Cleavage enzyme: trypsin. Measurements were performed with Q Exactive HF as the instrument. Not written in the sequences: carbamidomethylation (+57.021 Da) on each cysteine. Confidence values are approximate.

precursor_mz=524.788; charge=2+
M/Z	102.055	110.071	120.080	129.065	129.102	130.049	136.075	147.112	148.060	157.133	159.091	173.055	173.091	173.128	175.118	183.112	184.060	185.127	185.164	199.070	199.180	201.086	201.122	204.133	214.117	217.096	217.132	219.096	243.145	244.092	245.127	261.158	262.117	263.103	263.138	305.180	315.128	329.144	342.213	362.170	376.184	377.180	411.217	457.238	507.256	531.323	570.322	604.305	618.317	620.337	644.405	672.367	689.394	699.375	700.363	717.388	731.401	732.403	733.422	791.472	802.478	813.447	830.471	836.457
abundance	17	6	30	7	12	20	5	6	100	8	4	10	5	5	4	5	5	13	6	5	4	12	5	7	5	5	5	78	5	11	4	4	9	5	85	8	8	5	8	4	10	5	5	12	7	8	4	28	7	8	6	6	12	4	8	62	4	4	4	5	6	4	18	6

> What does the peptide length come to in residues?
9 residues in total.

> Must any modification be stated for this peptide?
No modification to report.

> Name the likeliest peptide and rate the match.
KNVDFLIAE
P(correct): 0.99
Close rivals: none in contention

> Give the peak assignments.
* 102.06 = imm. E
* 120.08 = imm. F
* 130.05 = y1-H2O
* 148.06 = y1
* 157.13 = int. IA-CO
* 185.13 = int. IA
* 201.09 = y2-H2O
* 214.12 = int. NV
* 219.10 = y2
* 243.15 = b2
* 261.16 = int. FL
* 263.10 = int. DF
* 329.14 = int. NVD
* 342.21 = b3
* 362.17 = int. VDF
* 376.18 = int. DFL
* 457.24 = b4
* 604.31 = b5
* 689.39 = a6
* 699.38 = b6-H2O
* 700.36 = b6-NH3
* 717.39 = b6
* 802.48 = a7
* 813.45 = b7-NH3
* 830.47 = b7

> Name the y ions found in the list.
y1 and y2.